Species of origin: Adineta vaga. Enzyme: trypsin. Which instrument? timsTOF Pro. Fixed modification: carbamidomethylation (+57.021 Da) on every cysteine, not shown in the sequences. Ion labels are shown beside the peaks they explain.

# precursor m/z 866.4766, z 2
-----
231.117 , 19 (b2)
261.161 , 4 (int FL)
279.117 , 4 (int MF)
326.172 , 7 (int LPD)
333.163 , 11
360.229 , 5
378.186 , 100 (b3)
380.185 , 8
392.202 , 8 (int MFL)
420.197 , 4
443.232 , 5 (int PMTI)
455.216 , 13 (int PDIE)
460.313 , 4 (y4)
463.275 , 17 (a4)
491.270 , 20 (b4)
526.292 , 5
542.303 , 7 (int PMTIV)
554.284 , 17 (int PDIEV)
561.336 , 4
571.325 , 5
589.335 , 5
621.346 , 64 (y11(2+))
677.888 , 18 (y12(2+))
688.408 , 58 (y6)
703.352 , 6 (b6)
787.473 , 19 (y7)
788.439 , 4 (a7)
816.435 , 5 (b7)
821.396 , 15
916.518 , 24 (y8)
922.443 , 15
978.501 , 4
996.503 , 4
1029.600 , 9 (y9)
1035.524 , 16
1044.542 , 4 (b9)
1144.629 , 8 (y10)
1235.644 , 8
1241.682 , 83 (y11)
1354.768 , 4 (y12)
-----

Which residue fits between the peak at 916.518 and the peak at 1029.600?
That is a gap of 113.082, so it matches leucine or isoleucine (L/I) (residue mass 113.084).

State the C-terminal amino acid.
Lysine, symbol K.

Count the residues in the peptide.
The peptide has 15 residues.

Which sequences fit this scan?
1. VMFLPDIEVPMTIVK - 99%